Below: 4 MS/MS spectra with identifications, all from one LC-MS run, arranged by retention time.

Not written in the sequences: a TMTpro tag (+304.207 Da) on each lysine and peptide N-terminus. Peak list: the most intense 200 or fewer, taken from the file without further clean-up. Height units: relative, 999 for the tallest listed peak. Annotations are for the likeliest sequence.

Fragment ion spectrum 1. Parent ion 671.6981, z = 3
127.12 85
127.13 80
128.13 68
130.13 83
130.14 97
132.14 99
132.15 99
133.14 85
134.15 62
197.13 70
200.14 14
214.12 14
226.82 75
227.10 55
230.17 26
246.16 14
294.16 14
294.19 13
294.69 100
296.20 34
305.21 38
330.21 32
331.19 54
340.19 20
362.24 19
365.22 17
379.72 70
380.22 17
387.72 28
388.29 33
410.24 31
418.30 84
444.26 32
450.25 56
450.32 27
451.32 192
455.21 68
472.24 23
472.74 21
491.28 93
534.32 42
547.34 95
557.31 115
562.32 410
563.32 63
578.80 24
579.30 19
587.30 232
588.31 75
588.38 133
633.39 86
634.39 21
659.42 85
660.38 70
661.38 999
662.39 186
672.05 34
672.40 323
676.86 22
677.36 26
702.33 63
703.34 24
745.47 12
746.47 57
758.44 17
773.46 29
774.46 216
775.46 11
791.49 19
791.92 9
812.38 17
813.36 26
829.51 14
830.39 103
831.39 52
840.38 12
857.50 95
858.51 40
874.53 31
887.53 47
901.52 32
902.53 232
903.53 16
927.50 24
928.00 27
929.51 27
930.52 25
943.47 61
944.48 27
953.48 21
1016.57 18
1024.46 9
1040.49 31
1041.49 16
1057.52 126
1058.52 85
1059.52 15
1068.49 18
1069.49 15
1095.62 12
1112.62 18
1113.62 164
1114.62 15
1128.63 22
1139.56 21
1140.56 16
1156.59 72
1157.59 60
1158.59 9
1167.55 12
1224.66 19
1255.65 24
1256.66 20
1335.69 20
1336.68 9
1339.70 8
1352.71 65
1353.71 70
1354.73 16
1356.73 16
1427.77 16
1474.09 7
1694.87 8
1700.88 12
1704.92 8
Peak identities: 661.38 b4, 562.32 b3, 587.30 y5, 662.39 b4 13C, 1057.52 y9, 830.39 y7, 132.15 reporter, 132.14 reporter, 130.14 reporter, 857.50 b6, 491.28 b2, 633.39 a4, 1058.52 y9 13C, 127.12 reporter, 133.14 reporter, 130.13 reporter, 127.13 reporter, 588.31 y5 13C, 1156.59 y10, 197.13 int(VP), 1353.71 y12 13C, 128.13 reporter, 1352.71 y12, 702.33 y6, 563.32 b3 13C, 134.15 reporter, 943.47 y8, 1157.59 y10 13C, 450.25 y4, 831.39 y7 13C, 534.32 a3, 858.51 b6 13C, 305.21 tag ion, 296.20 int(VPV), 410.24 int(PVVN), 1040.49 y9-NH3, 944.48 y8 13C, 813.36 y7-NH3, 677.36 y12²⁺ 13C, 1255.65 y11, 578.80 y10²⁺, 703.34 y6 13C, 472.24 y8²⁺, 676.86 y12²⁺, 634.39 a4 13C, 1139.56 y10-NH3, 472.74 y8²⁺ 13C, 1335.69 y12-NH3, 1256.66 y11 13C, 579.30 y10²⁺ 13C, 362.24 b1, 812.38 y7-H2O, 758.44 b5, 1140.56 y10-NH3 13C, 1041.49 y9-NH3 13C, 1059.52 y9 13C2, 829.51 a6, 214.12 int(VN), 294.16 y5²⁺, 246.16 y2, 1336.68 y12-NH3 13C, 1158.59 y10 13C2
Top hit: GEAVPVVNLQDHGFAR
Confidence: almost certain
Monoisotopic mass: 2012.0764 Da; Share of listed intensity explained: 60%; Organism: Bdellovibrio bacteriovorus
Probably co-isolated: LENIQPELDAHK, 3+, precursor 672.38. Ions: 451.32 y1, 547.34 b2, 588.38 y2, 659.42 y3, 774.46 b4, 887.53 y5, 902.53 b5, 1016.57 y6, 1113.62 y7, 1128.63 b7, 1356.73 b9, 1427.77 b10

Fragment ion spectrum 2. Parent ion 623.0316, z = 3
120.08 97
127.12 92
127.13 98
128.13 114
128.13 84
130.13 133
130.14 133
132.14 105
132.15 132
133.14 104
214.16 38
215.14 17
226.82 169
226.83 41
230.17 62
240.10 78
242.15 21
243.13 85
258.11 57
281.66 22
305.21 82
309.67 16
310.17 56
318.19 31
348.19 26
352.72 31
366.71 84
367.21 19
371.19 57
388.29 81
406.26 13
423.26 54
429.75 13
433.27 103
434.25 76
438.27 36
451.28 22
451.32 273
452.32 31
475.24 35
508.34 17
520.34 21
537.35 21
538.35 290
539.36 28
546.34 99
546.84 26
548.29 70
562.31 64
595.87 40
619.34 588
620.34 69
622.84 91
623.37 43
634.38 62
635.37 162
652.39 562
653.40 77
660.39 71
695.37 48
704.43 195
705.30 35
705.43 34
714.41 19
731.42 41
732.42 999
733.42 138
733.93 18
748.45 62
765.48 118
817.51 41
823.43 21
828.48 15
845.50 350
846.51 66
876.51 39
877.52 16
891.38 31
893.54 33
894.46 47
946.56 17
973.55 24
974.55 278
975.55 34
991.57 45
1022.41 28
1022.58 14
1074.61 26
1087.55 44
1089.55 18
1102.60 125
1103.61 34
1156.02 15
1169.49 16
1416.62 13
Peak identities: 732.42 b4, 619.34 b3, 652.39 y3, 845.50 b5, 538.35 y2, 974.55 b6, 451.32 y1, 704.43 a4, 635.37 y3-NH3, 733.42 b4 13C, 130.13 reporter, 130.14 reporter, 132.15 reporter, 1102.60 b7, 765.48 y4, 128.13 reporter, 132.14 reporter, 133.14 reporter, 127.13 reporter, 127.12 reporter, 243.13 int(LE), 128.13 reporter, 305.21 tag ion, 240.10 int(EQ-H2O), 653.40 y3 13C, 434.25 b1, 620.34 b3 13C, 846.51 b5 13C, 562.31 b2, 634.38 y3-H2O, 748.45 y4-NH3, 371.19 int(LEQ), 258.11 int(EQ), 817.51 a5, 876.51 y5-NH3, 214.16 int(QI-CO), 438.27 y5-H2O²⁺, 975.55 b6 13C, 1103.61 b7 13C, 705.43 a4 13C, 893.54 y5, 318.19 y3-NH3²⁺, 452.32 y1 13C, 539.36 y2 13C, 1074.61 a7, 520.34 y2-H2O, 242.15 int(QI), 714.41 b4-H2O, 946.56 a6, 215.14 int(LE-CO), 877.52 y5-NH3 13C, 828.48 b5-NH3, 1022.58 y6, 406.26 a1
Top hit: EQGLLEQINSK
Confidence: almost certain
Monoisotopic mass: 1866.0708 Da; Share of listed intensity explained: 78%; Organism: Bdellovibrio bacteriovorus

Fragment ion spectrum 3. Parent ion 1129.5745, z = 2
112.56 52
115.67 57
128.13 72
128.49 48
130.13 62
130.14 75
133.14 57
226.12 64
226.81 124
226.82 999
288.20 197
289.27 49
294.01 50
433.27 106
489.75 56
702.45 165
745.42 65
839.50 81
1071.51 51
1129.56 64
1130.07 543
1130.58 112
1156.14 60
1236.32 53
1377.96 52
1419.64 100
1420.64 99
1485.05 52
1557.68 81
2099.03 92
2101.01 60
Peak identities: 288.20 y2, 702.45 b4, 433.27 b1, 1419.64 y11, 1420.64 y11 13C, 839.50 b5, 130.14 reporter, 128.13 reporter, 130.13 reporter, 133.14 reporter
Top hit: QVGLHPEEYSFYTDLR
Confidence: highly likely
Monoisotopic mass: 2257.1340 Da; Share of listed intensity explained: 27%; Organism: Bdellovibrio bacteriovorus

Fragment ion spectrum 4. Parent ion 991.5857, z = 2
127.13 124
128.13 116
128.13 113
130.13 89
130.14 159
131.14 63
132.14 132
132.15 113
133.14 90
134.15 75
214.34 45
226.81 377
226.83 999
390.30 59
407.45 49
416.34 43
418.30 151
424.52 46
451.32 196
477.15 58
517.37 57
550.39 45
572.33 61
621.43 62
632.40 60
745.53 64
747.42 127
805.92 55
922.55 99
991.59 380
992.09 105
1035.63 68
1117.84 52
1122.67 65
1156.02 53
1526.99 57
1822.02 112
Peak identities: 451.32 y1, 130.14 reporter, 418.30 b1, 132.14 reporter, 747.42 b4, 127.13 reporter, 128.13 reporter, 132.15 reporter, 128.13 reporter, 922.55 y6, 133.14 reporter, 130.13 reporter, 134.15 reporter, 1035.63 y7, 1122.67 y8, 131.14 reporter, 621.43 y3, 390.30 a1, 517.37 b2, 550.39 y2
Top hit: IVDDISITEAAVK
Confidence: almost certain
Monoisotopic mass: 1981.1593 Da; Share of listed intensity explained: 43%; Organism: Bdellovibrio bacteriovorus

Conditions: The sample was prepared from Bdellovibrio bacteriovorus HD100. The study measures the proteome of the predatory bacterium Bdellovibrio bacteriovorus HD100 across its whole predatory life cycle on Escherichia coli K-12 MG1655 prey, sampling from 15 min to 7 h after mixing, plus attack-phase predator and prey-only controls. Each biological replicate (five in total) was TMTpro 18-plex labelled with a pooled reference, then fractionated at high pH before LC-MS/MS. Sample conditions: strain: HD100 and K-12 MG1655; material: cell pellet; genotype: wild type; medium: Ca/HEPES buffer. Peptides were generated by digestion with trypsin. Mass spectrometer used: Orbitrap Fusion Lumos.